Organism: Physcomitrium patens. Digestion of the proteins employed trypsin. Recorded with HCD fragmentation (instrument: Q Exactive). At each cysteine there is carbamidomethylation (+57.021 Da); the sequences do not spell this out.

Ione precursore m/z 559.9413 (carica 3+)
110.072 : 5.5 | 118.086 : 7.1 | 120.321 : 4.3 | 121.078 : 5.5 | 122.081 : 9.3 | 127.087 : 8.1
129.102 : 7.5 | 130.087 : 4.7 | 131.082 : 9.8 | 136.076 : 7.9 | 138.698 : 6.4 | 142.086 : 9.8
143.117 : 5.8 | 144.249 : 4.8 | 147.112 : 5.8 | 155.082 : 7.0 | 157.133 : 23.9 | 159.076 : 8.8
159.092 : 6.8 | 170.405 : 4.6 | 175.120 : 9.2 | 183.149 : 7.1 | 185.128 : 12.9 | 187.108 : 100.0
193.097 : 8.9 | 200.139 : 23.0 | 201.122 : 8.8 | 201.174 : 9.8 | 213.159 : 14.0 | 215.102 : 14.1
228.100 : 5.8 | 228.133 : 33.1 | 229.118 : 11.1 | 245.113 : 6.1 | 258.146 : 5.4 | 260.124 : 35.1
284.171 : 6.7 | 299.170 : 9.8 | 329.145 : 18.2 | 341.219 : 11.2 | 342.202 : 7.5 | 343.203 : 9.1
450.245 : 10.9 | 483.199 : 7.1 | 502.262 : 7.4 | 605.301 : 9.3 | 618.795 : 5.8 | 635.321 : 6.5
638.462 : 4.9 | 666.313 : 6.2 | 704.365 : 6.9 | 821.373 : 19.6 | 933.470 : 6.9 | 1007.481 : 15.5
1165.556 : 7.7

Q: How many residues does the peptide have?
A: 16 residues long.

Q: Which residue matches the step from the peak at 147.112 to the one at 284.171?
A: Here the gap is 137.059, a match for histidine (H) with its residue mass of 137.059.

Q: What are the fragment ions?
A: 187.11 a2+ | 821.37 y7+ | 329.15 b3+ | 1007.48 y9+ | 215.10 b2+ | 299.17 internal-NLA | 605.30 y5+ | 136.08 Imm-Y | 1165.56 y11+ | 129.10 y1-H2O+ | 284.17 y2+ | 618.80 y12++ | 147.11 y1+ | 110.07 Imm-H | 258.15 internal-ASV | 130.09 y1-NH3+

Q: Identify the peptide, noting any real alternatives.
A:
  DVNLASASVSEAYSHK (0.99)